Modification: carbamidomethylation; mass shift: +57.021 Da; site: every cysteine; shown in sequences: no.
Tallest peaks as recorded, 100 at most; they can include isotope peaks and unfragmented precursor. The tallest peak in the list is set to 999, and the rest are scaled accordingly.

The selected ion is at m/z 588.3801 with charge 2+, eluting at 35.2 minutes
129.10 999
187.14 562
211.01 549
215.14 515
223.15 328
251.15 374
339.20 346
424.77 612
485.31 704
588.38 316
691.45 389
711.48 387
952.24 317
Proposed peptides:
1. TIIHILPQLK | 90%
Modifications: none | Calculated monoisotopic mass: 1174.7438 Da | Mass error: +1.6 ppm | Explained intensity: 71% | Bond coverage: 4 of 9 | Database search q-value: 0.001 | Measured neutral mass: 1174.746 Da | Order taken from the database: T1-I2, P7-K10
Explained peaks:
ion	m/z
y1-H2O	129.10
a2	187.14
b2	215.14
internal LPQ	339.20
y7²⁺	424.77
y4	485.31
b6	691.45
y6	711.48

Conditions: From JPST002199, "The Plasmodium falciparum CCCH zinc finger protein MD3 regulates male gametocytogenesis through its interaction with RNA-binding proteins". Experimental condition: organism: Plasmodium falciparum. Cleaved with trypsin. Fragmented using HCD.